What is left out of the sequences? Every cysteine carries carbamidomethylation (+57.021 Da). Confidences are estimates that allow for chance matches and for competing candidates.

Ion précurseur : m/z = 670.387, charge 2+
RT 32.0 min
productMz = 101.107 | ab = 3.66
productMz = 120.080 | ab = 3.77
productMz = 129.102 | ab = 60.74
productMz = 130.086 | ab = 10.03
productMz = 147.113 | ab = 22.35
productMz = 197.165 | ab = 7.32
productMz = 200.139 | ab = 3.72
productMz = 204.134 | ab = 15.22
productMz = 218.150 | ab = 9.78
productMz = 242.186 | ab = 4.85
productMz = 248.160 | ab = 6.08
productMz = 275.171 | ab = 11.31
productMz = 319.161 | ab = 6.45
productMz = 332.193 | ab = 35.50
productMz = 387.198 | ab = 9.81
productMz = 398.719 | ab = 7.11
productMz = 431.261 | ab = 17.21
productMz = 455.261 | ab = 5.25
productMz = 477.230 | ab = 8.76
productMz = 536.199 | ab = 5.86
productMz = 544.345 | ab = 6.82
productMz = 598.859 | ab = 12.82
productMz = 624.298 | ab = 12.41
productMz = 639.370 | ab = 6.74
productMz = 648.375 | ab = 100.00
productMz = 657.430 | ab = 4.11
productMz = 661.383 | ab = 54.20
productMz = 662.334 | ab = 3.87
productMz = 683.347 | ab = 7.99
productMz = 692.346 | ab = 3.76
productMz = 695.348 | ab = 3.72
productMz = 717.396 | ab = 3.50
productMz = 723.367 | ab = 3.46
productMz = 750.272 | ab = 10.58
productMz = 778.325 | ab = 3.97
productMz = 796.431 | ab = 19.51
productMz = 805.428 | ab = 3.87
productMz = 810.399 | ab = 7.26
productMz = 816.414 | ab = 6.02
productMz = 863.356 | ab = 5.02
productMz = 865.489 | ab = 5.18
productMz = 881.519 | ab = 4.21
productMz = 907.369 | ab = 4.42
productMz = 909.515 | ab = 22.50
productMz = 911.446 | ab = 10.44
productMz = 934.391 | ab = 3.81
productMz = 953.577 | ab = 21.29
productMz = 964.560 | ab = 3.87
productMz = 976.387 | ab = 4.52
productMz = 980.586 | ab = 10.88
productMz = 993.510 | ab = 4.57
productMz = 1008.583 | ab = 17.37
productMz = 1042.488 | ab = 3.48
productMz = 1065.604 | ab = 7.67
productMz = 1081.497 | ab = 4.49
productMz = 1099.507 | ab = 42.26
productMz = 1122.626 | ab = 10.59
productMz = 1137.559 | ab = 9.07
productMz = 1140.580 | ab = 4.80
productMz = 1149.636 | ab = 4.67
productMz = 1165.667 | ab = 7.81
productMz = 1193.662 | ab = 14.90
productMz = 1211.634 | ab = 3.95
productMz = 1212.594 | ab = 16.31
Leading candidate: (ac)-TSRPAQLLVGGAK 65%
Neutral mass: 1338.759 Da
Fragment ions: y1 (147.113), y2 (218.150), y3 (275.171), y4 (332.193), y5 (431.261), y6 (544.345), y7 (657.430), y10 (953.577), y12^2+ (598.859), b3 (387.198), b6 (683.347), b7 (796.431), b7^2+ (398.719), b8 (909.515), b8^2+ (455.261), b9 (1008.583), b10 (1065.604), b11 (1122.626), b12 (1193.662), y1-H2O (129.102), y1-NH3 (130.086), y2-H2O (200.139), a8 (881.519), a9 (980.586), a12 (1165.667), precursor-H2O^2+ (661.383), immonium K (101.107)

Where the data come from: The origin of the sample is Prevotella intermedia ATCC 25611 = DSM 20706. Sample conditions: strain: ATCC 25611. For digestion, trypsin was used. MS/MS acquired on Orbitrap Fusion Lumos.